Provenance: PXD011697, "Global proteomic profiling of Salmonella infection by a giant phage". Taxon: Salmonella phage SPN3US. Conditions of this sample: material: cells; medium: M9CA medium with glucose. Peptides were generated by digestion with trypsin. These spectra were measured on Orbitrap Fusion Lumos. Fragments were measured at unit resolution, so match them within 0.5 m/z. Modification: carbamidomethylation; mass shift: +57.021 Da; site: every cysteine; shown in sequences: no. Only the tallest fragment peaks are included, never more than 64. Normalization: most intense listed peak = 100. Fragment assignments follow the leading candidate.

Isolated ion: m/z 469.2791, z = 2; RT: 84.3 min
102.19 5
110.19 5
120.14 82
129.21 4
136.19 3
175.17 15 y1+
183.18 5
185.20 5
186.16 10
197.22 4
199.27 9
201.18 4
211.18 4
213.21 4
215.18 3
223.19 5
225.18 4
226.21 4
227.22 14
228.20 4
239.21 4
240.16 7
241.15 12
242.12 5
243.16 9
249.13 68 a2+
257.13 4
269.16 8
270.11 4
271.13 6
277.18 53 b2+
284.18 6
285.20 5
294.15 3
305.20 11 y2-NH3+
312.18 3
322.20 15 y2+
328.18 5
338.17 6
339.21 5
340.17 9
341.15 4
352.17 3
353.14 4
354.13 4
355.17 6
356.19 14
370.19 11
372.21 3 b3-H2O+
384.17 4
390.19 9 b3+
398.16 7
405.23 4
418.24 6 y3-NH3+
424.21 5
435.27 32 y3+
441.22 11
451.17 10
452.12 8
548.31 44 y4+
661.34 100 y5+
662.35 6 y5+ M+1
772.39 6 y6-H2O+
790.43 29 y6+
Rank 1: FELLLFR
Certainty: almost certain, 99%
Mods: none; Formula: C47H72N10O10; Theoretical neutral mass: 936.5433 Da; Error: +0.4 ppm; Intensity explained: 52%; Backbone bonds with an ion: 6 of 6; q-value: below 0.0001; Order not shown by the fragments: none